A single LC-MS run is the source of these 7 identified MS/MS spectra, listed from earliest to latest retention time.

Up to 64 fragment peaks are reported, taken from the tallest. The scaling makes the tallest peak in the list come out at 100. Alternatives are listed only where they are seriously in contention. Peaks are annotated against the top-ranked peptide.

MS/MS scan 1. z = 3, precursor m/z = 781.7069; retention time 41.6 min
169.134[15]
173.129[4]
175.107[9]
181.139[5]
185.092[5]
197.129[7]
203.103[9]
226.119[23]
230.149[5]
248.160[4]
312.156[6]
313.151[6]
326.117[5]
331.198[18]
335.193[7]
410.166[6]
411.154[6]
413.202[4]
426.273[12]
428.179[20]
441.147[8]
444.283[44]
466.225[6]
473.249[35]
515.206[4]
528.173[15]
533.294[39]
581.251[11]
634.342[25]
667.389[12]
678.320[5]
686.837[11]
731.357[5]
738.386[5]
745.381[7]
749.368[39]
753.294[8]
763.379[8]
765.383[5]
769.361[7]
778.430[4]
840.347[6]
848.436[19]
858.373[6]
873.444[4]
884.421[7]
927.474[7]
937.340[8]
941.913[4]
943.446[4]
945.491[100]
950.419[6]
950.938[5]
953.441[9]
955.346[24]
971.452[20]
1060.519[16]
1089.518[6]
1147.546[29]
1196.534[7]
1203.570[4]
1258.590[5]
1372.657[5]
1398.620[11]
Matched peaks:
248.160: y2
335.193: y3
533.294: y5
634.342: y6
749.368: y7
848.436: y8
945.491: y9
473.249: y9^2
1060.519: y10
1147.546: y11
1372.657: y13
686.837: y13^2
950.419: y17^2
203.103: b2
331.198: b3
444.283: b4
884.421: b7
971.452: b8
1398.620: b12
230.149: y2-H2O
731.357: y7-H2O
927.474: y9-H2O
1258.590: y12-NH3
678.320: y13-NH3^2
941.913: y17-NH3^2
185.092: b2-H2O
426.273: b4-H2O
953.441: b8-H2O
175.107: a2
169.134: internal PV-CO
197.129: internal PV
226.119: internal PQ
312.156: internal DPV
313.151: internal SPQ
326.117: internal PC[+125.0477]
413.202: internal PVDT
428.179: internal DSPQ
441.147: internal PC[+125.0477]D
528.173: internal PC[+125.0477]DS
Putative peptide: TTKIPC[+125.0477]DSPQSDPVDTPTSTK
Confidence in the match: 0.90

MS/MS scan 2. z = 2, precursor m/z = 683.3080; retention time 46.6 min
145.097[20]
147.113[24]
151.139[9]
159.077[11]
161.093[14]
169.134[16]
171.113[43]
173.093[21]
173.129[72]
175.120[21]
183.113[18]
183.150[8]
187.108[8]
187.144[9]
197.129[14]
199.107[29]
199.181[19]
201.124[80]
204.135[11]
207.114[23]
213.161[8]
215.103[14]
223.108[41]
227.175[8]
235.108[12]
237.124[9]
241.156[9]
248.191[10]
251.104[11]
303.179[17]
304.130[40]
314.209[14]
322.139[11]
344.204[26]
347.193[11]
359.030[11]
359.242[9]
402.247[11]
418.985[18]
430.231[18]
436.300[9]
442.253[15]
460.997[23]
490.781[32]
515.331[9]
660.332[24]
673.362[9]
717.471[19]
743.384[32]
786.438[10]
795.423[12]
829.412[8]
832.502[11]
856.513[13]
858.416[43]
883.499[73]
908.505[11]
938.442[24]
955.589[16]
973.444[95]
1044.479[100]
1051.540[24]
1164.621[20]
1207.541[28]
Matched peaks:
175.120: y1
303.179: y2
402.247: y3
515.331: y4
743.384: y5
858.416: y6
973.444: y7
1044.479: y8
1207.541: y9
159.077: b2
322.139: b3
304.130: b3-H2O
Putative peptide: GTYADDC[+125.0477]LVQR
Confidence in the match: 0.90

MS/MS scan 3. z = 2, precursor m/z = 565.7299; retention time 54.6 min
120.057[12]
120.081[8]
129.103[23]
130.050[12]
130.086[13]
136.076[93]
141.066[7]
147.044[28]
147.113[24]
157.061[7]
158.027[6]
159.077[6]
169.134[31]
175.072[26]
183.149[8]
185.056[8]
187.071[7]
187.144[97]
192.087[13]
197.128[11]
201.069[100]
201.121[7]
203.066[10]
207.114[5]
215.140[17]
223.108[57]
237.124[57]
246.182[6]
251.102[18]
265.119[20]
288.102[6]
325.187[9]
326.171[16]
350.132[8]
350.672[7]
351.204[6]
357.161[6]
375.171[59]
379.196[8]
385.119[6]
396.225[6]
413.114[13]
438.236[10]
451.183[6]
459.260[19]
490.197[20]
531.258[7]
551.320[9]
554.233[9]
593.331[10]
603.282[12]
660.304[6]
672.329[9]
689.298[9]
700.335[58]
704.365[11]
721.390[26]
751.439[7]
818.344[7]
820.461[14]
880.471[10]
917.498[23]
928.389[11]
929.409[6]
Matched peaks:
147.113: y1
375.171: y2
490.197: y3
603.282: y4
700.335: y5
350.672: y5^2
928.389: y6
203.066: b2
129.103: y1-H2O
130.086: y1-NH3
357.161: y2-H2O
185.056: b2-H2O
413.114: b3-H2O
175.072: a2
326.171: internal PLD
Putative peptide: DSC[+125.0477]PLDC[+125.0477]K
Confidence in the match: 0.90
Likely also present: SYETVLSFGK (2+, m/z 565.79): b2 251.102, y3 351.204, y4 438.236, y5 551.320, y7 751.439

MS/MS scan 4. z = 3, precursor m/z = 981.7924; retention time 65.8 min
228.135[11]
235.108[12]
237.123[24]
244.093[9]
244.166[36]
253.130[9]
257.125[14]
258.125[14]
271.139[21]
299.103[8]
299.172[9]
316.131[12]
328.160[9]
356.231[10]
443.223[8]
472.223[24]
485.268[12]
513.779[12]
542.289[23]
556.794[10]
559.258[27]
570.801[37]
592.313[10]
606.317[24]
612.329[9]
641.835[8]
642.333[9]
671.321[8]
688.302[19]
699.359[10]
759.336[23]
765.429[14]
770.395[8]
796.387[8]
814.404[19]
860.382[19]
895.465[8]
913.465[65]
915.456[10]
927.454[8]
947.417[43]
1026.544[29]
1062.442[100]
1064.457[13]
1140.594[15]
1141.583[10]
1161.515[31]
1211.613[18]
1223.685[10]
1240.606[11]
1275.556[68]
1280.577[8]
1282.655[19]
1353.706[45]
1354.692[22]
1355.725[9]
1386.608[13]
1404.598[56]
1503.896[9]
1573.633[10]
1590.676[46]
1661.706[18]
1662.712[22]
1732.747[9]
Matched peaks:
244.166: y2
472.223: y3
559.258: y4
688.302: y5
759.336: y6
860.382: y7
947.417: y8
1062.442: y9
1161.515: y10
1275.556: y11
1404.598: y12
1590.676: y13
1661.706: y14
1732.747: y15
356.231: b2
485.268: b3
699.359: b5
814.404: b6
913.465: b7
1026.544: b8
513.779: b8^2
542.289: b9^2
1140.594: b10
570.801: b10^2
1211.613: b11
606.317: b11^2
1282.655: b12
641.835: b12^2
1353.706: b13
770.395: b14^2
1573.633: y13-NH3
796.387: b6-H2O
895.465: b7-H2O
228.135: internal LGG
244.093: internal EN
257.125: internal GGAA
258.125: internal AW
271.139: internal GAAA
299.172: internal LGGA
316.131: internal WE
642.333: b12^2 iso1
1662.712: y14 iso1
Putative peptide: LK[+114.0429]EVDDVLGGAAAWENVDSTAESC[+125.0477]PK
Confidence in the match: 0.90

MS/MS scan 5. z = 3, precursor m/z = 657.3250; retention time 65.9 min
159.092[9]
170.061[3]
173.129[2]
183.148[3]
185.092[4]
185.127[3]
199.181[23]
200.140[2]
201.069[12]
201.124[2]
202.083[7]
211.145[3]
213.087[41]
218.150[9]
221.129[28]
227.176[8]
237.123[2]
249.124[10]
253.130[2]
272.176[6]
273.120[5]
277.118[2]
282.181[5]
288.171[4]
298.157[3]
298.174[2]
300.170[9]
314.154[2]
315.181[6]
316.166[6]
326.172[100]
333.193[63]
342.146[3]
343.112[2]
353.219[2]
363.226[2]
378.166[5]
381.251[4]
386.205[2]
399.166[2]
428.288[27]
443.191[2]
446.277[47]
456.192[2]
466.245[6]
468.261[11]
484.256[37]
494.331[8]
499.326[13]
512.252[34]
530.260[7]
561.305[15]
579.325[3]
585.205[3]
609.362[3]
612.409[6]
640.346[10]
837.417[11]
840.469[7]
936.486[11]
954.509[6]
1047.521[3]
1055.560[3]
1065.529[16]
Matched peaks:
218.150: y2
428.288: y4
499.326: y5
612.409: y6
840.469: y7
954.509: y8
1055.560: y9
227.176: b2
200.140: y2-H2O
201.124: y2-NH3
199.181: a2
Putative peptide: IISNASC[+125.0477]TTNC[+125.0477]LAPLAK
Confidence in the match: 0.90

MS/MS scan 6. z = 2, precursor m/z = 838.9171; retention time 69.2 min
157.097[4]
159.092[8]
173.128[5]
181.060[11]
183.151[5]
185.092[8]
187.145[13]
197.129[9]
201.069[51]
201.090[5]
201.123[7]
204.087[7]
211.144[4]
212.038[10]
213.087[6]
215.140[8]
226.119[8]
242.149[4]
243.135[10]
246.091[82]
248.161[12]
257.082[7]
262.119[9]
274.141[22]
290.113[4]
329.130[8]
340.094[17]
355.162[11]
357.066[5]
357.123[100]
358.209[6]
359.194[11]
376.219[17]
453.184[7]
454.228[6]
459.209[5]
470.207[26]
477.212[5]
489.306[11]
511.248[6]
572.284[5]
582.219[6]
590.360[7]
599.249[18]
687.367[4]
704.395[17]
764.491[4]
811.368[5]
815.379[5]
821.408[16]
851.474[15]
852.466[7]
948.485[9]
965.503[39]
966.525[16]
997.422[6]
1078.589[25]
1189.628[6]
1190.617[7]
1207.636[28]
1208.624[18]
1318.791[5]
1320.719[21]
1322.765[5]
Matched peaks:
248.161: y2
376.219: y3
489.306: y4
704.395: y6
965.503: y8
1078.589: y9
1207.636: y10
1320.719: y11
357.123: b2
470.207: b3
599.249: b4
358.209: y3-H2O
359.194: y3-NH3
687.367: y6-NH3
948.485: y8-NH3
1189.628: y10-H2O
1190.617: y10-NH3
340.094: b2-NH3
453.184: b3-NH3
582.219: b4-NH3
201.069: a1
329.130: a2
187.145: internal TL-CO
197.129: internal TL-H2O
215.140: internal TL
242.149: internal QL
243.135: internal LE
262.119: internal NF
477.212: internal NFNT
Putative peptide: C[+125.0477]QLEINFNTLQTK
Confidence in the match: 0.90

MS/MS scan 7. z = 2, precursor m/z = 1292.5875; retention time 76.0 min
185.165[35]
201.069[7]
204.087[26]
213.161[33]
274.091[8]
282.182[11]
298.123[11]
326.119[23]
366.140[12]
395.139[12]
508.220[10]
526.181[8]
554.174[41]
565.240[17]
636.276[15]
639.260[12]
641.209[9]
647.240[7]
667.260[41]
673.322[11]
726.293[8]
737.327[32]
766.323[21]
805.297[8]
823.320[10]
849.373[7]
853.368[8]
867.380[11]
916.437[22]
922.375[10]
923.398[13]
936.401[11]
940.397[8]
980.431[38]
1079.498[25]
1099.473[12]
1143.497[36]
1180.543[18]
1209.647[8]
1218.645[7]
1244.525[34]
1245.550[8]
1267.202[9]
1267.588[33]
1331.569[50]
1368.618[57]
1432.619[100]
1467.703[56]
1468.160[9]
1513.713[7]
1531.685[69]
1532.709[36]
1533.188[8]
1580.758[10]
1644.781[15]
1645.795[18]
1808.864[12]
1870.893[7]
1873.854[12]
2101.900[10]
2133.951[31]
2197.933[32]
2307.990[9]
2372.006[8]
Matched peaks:
565.240: y4
636.276: y5
737.327: y6
923.398: y7
980.431: y8
1143.497: y9
1244.525: y10
1331.569: y11
1432.619: y12
1531.685: y13
1644.781: y14
2197.933: y17
1099.473: y17^2
2372.006: y19
213.161: b2
940.397: b7
2133.951: b18
673.322: y6-CH4SO
1079.498: y9-CH4SO
1180.543: y10-CH4SO
1368.618: y12-CH4SO
2307.990: y19-CH4SO
282.182: b3-H2O
922.375: b7-H2O
185.165: a2
298.123: internal PC[+125.0477]-CO
326.119: internal PC[+125.0477]
508.220: internal TYGW
554.174: internal PC[+125.0477]C[+125.0477]
641.209: internal SPC[+125.0477]C[+125.0477]
667.260: internal PC[+125.0477]C[+125.0477]I
766.323: internal PC[+125.0477]C[+125.0477]IV
867.380: internal PC[+125.0477]C[+125.0477]IVT
1645.795: y14 iso1
Putative peptide: LVSSPC[+125.0477]C[+125.0477]IVTSTYGWTANM[+15.9949]ER
Confidence in the match: 0.90

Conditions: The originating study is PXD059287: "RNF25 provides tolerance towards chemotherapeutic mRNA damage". Species sampled: Homo sapiens. The sample: strain: HAP1; material: cells; dose: 5 µM; time: 4 hours; extract: diGly (ubiquitin remnant) peptide enrichment. Digestion protease: trypsin. The mass spectrometer used was Q Exactive Plus, with HCD as the fragmentation method.